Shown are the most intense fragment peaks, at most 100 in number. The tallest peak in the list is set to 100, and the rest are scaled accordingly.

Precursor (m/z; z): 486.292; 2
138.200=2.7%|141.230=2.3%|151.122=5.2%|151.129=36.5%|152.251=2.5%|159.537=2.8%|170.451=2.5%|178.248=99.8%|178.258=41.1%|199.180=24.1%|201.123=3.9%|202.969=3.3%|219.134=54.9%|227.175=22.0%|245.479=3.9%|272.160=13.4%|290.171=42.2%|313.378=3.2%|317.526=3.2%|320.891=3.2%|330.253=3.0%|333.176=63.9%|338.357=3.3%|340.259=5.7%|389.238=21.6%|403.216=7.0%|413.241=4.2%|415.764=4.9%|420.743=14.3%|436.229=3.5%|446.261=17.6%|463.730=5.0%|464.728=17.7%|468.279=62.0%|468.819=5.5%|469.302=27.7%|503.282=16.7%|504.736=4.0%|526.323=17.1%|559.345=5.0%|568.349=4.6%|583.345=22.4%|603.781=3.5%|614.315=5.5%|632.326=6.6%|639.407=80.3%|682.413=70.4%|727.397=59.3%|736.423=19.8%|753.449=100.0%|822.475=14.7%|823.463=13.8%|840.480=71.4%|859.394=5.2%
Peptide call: LLIENVASL
Match confidence: high, 99%
Also possible: none found
Formula: C44H78N10O14
Explained intensity: 52%
Bond coverage: 7 of 8
Precursor neutral mass: 970.569 Da
Residues whose order the peaks leave open: none
Assignments: 199.180 = a2 | 201.123 = y2-H2O | 219.134 = y2 | 227.175 = b2 | 272.160 = y3-H2O | 290.171 = y3 | 340.259 = b3 | 389.238 = y4 | 469.302 = b4 | 503.282 = y5 | 583.345 = b5 | 614.315 = y6-H2O | 632.326 = y6 | 682.413 = b6 | 727.397 = y7-H2O | 736.423 = b7-NH3 | 753.449 = b7 | 822.475 = b8-H2O | 840.480 = b8

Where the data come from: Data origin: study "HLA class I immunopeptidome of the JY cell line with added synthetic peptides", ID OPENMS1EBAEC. Species of origin: Homo sapiens. Sample details: strain: JY cell line. The workflow contained no protease digestion step. Precursors were fragmented using CID.